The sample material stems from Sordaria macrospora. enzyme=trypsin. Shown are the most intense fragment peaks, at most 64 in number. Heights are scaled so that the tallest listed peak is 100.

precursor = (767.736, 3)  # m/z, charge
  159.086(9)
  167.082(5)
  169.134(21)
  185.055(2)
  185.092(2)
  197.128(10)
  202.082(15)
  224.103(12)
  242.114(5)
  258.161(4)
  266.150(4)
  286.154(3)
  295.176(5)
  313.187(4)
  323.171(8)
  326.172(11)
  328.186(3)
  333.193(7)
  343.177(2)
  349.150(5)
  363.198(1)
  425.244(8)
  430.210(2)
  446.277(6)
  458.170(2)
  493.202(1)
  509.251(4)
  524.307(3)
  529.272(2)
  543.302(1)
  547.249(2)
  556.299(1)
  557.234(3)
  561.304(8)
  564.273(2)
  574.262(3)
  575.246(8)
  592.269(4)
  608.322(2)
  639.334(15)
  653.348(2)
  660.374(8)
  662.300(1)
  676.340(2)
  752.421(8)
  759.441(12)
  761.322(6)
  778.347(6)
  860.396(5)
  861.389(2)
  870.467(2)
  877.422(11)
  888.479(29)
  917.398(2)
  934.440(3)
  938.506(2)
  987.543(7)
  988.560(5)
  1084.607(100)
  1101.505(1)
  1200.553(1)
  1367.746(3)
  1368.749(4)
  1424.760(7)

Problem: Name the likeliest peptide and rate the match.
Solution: SNFSGVWVGPSVPVEVVDLWK [99%]

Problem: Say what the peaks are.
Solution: y_2 +WK at 333.193, y_3 +L at 446.277, y_4 +D at 561.304, y_5 +V at 660.374, y_6 +V at 759.441, y_7 +E at 888.479, y_8 +V at 987.543, y_9 +P at 1084.607, y_12 +PSV at 1367.746, y_13 +G at 1424.760, b_2 +SN at 202.082, b_3 +F at 349.150, b_5 +SG at 493.202, b_6 +V at 592.269, b_7 +W at 778.347, b_8 +V at 877.422, b_9 +G at 934.440, y_4-H2O at 543.302, y_7-H2O at 870.467, b_2-NH3 at 185.055, b_6-H2O at 574.262, b_6-NH3 at 575.246, b_7-NH3 at 761.322, b_8-NH3 at 860.396, b_9-NH3 at 917.398, b_11-NH3 at 1101.505, b_12-NH3 at 1200.553, a_6 at 564.273, internal PS-H2O at 167.082, internal VP-CO at 169.134, internal PS at 185.092, internal VP at 197.128, internal GPS-H2O at 224.103, internal GPS at 242.114, internal VW-CO at 258.161, internal VW at 286.154, internal PVE at 326.172, internal VEV at 328.186, internal GVW at 343.177, internal SGVW at 430.210, internal PVEVV at 524.307, internal PVEVVD at 639.334, y_12 M+1 at 1368.749

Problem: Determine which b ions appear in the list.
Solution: b2, b3, b5, b6, b7, b8 and b9.

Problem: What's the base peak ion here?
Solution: The peak at m/z 1084.607 is the ion y_9, which here means the last 9 residues (PVEVVDLWK), charge 1+.